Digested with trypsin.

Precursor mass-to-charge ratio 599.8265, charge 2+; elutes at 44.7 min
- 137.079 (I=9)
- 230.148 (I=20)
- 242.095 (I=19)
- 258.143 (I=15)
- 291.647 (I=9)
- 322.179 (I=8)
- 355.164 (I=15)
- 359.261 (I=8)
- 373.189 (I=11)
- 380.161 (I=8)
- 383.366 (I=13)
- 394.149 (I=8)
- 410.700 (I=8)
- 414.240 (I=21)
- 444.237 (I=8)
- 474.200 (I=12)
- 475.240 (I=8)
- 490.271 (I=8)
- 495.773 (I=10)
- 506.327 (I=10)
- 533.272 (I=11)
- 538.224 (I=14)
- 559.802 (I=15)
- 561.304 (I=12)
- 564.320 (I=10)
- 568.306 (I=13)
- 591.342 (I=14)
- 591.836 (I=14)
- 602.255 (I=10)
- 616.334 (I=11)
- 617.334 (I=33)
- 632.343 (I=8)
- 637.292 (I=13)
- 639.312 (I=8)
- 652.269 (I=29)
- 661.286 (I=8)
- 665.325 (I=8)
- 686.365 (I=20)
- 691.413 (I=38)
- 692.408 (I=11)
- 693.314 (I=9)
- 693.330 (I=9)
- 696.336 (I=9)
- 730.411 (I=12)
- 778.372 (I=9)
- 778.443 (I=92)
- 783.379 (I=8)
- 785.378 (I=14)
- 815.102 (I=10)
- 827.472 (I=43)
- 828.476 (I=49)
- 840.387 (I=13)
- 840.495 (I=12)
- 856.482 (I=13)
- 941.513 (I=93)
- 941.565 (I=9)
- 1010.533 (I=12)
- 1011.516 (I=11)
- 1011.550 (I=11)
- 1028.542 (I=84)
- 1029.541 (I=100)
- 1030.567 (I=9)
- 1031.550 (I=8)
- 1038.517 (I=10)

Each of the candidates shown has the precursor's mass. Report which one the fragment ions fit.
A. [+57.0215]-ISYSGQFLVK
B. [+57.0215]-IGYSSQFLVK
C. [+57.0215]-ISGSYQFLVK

It is A, [+57.0215]-ISYSGQFLVK.

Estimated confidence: good, 85%
Interpreted peaks: y3 +LVK (359.261), y4 +F (506.327), y6 +GQ (691.413), y7 +S (778.443), y8 +Y (941.513), y9 +S (1028.542), b2 +[+57.0215]-IS (258.143), b6 (693.314), b7 +F (840.387), y9-H2O (1010.533), y9-NH3 (1011.516), a2 (230.148), a6 (665.325), y9 isotope (1029.541)